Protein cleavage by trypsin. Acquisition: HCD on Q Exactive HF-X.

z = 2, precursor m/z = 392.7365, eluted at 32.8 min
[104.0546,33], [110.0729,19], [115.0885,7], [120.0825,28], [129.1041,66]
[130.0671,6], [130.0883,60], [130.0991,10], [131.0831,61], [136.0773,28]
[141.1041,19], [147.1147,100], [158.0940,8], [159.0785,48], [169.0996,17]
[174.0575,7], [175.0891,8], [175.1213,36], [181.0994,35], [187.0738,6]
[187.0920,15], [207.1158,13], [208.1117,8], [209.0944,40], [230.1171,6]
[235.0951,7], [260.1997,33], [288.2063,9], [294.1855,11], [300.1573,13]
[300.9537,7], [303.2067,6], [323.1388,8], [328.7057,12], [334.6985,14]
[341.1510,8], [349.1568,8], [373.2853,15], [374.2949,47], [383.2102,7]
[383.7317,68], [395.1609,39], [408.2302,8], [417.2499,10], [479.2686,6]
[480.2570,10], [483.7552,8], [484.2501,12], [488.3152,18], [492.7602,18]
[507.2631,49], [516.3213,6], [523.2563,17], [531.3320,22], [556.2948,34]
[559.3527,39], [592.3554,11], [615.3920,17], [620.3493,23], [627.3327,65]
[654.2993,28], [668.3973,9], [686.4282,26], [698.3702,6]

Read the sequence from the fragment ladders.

The precursor has m/z 392.7365 and charge 2+, which gives a neutral mass of 783.458 Da.

We read the y series from the C-terminus, starting from water plus a proton (19.018):
y1 147.1147: +128.0969 = K
y2 260.1997: +113.0850 = L/I
y3 373.2853: +113.0856 = L/I
y4 488.3152: +115.0299 = D
y5 559.3527: +71.0375 = A
From the last y ion to the intact peptide (MH+): 225.11 = a gap (could be P + Q, in either order)

These singly charged ions give only part of the sequence: [225.11]ADLLK. Leu and Ile weigh the same, so both are written L.

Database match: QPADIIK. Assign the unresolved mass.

225.11: QP, 225.111 by calculation
Its calculated mass is 783.449 Da, and the precursor gives 783.458.

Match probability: 99%
Labelled peaks: 147.1147 [y1+], 383.7317 [precursor-H2O++], 129.1041 [y1-H2O+], 130.0883 [y1-NH3+], 507.2631 [b5-H2O+], 209.0944 [b2-NH3+], 559.3527 [y5+], 395.1609 [b4-NH3+], 260.1997 [y2+], 620.3493 [b6-H2O+], 488.3152 [y4+], 373.2853 [y3+], 300.1573 [internal-ADI], 328.7057 [y6++], 208.1117 [b2-H2O+]
Another precursor seems to contribute: SAAYFAR, 2+, precursor 393.21. Ions: 159.0785 [b2+], 175.1213 [y1+], 230.1171 [b3+], 556.2948 [y4+], 627.3327 [y5+], 698.3702 [y6+]